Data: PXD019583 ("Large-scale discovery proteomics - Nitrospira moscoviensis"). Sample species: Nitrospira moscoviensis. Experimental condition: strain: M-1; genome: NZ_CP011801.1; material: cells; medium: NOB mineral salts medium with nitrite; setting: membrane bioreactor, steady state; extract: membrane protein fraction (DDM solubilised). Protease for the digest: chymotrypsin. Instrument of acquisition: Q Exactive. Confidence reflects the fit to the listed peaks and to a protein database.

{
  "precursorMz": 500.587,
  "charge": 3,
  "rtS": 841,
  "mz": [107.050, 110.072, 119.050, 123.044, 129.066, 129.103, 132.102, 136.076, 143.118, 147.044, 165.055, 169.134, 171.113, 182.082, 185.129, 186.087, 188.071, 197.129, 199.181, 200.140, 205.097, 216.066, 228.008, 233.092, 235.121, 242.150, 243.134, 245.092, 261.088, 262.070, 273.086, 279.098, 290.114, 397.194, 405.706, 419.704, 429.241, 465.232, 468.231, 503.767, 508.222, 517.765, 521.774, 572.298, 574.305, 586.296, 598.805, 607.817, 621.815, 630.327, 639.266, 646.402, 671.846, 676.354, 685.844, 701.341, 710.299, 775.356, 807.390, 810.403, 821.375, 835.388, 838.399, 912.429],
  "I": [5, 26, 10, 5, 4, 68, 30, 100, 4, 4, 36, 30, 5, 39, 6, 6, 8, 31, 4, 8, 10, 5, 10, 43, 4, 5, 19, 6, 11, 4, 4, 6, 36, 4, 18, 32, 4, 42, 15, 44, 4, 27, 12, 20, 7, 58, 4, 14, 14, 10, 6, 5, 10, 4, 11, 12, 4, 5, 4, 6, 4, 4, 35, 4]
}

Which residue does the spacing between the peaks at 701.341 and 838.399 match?
gap=137.058; residue=histidine (H); residue mass=137.059

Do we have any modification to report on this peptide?
The answer is no.

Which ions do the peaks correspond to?
136.076 is Imm-Y, 182.082 is y1, 838.399 is b8, 419.704 is b8++, 517.765 is b10++, 110.072 is Imm-H, 468.231 is b9++, 701.341 is b7, 200.140 is b2, 574.305 is b11++, 279.098 is y2-NH3, 810.403 is a8, 821.375 is b8-NH3

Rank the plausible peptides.
KAMGGQQHPVLGNY
Confidence: 99%

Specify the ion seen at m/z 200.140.
At m/z 200.140 the ion is b2, which denotes the first 2 residues (KA), charge 1+.

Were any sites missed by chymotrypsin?
1 in total, after L11.

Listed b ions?
b2, b7, b8, b9, b10 and b11.

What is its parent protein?
Cytochrome ubiquinol oxidase subunit I (NITMOv2_3643, A0A0K2GGF2), residues 410 to 423.